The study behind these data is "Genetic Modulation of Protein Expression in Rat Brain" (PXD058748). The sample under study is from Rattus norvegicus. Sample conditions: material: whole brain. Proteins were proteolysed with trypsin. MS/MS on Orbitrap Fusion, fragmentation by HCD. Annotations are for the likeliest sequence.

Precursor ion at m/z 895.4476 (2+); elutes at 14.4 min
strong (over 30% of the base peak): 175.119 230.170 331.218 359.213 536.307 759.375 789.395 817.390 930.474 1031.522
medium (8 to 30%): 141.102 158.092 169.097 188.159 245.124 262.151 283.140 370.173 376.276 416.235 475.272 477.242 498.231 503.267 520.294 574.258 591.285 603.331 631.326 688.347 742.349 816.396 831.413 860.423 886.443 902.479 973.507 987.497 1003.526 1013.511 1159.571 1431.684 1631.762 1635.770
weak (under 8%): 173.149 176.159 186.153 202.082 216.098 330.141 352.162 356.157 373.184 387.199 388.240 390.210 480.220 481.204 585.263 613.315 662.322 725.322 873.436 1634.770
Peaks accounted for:
- internal PA-CO, 141.102
- y1-NH3, 158.092
- internal PA, 169.097
- y1, 175.119
- internal NS, 202.082
- internal SQ, 216.098
- whole tag, 230.170
- y2-NH3, 245.124
- y2, 262.151
- internal PAN, 283.140
- internal NSQ, 330.141
- a1, 331.218
- b1, 359.213
- internal PANS, 370.173
- y3-NH3, 373.184
- a2, 388.240
- y3, 390.210
- b2, 416.235
- a3, 475.272
- y4, 477.242
- internal PANSQ, 498.231
- b3, 503.267
- y5-NH3, 574.258
- internal PANSQS, 585.263
- y5, 591.285
- a4, 603.331
- b4-H2O, 613.315
- b4, 631.326
- y6, 662.322
- b5, 688.347
- y7-NH3, 742.349
- y7, 759.375
- a6, 789.395
- b6, 817.390
- y8, 860.423
- prec-H2O++, 886.443
- a7, 902.479
- b7, 930.474
- y9, 973.507
- a8, 1003.526
- b8-H2O, 1013.511
- b8, 1031.522
- y11, 1159.571
- y14, 1431.684
Suggested sequence: (tmt)-EGSQGELTPANSQSR (99%)
Formula: C69[13C]4H121N22[15N]O29; Calculated mass: 1788.8805 Da; Precursor error: +0.1 ppm; Cleavages seen: 14 of 14; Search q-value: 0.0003; Species: Rattus norvegicus; Measured neutral mass: 1788.881 Da